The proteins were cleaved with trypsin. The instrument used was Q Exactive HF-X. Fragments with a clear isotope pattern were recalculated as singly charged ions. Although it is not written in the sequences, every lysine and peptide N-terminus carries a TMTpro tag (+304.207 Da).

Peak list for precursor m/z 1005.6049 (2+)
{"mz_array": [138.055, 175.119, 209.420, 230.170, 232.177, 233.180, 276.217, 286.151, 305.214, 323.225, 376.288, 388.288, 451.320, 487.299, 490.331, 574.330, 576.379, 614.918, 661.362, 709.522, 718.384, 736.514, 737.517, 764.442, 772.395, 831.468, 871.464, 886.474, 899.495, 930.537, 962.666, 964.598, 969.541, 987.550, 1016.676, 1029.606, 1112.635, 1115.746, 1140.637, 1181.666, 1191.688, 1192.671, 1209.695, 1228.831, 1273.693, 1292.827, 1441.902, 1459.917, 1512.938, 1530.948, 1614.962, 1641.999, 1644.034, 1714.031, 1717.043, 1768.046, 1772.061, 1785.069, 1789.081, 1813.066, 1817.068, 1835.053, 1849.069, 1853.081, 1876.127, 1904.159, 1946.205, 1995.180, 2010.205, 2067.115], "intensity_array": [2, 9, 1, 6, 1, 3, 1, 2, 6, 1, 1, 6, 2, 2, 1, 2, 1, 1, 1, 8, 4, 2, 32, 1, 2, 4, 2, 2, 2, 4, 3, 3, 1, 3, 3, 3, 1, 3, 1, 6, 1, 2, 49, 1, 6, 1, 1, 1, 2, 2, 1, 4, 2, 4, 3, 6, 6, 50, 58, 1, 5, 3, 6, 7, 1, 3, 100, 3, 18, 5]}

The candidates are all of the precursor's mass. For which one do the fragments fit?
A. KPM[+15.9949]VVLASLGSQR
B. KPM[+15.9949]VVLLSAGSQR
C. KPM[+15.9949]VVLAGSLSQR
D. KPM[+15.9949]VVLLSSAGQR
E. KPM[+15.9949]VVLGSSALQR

The peptide is KPM[+15.9949]VVLGSSALQR (E).

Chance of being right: 0.99
Ion assignments: 1209.695 is y12-CH4SO; 737.517 is b1; 2010.205 is precursor; 175.119 is y1; 709.522 is a1; 305.214 is tag ion; 1273.693 is y12; 930.537 is y9; 718.384 is y7; 831.468 is y8; 1029.606 is y10; 1016.676 is b4-CH4SO; 1115.746 is b5-CH4SO; 574.330 is y5; 487.299 is y4; 1530.948 is b10-CH4SO; 1644.034 is b11-CH4SO; 286.151 is y2-NH3; 1228.831 is b6-CH4SO; 1459.917 is b9-CH4SO; 1292.827 is b6; 661.362 is y6; 1112.635 is y11-CH4SO